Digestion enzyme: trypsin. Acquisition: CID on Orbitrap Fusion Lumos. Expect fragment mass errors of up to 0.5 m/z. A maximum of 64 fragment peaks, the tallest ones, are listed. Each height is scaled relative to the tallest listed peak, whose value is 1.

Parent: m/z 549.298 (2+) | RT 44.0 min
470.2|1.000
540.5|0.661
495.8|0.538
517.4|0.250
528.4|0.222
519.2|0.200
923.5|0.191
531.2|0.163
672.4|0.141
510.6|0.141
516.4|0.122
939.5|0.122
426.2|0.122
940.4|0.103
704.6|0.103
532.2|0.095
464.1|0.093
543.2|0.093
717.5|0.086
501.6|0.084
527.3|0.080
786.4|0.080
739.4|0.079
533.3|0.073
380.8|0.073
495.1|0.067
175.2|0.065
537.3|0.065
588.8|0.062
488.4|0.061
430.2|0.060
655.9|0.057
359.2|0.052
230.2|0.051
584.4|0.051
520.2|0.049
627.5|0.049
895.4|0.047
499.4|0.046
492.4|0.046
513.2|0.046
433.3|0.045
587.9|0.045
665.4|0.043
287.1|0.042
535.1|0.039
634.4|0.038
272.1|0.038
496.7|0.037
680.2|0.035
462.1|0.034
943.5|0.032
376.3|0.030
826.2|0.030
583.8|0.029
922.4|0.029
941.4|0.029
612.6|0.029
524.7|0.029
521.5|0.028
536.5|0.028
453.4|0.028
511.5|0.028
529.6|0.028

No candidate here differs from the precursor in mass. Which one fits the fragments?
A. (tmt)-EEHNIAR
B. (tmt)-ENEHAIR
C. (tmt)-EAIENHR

Answer: C, (tmt)-EAIENHR.

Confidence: high
Interpreted peaks: 175.2 -> y1; 426.2 -> y3; 739.4 -> y6; 359.2 -> b1; 430.2 -> b2; 543.2 -> b3; 672.4 -> b4; 786.4 -> b5; 923.5 -> b6; 537.3 -> y4-H2O; 540.5 -> prec-H2O^2+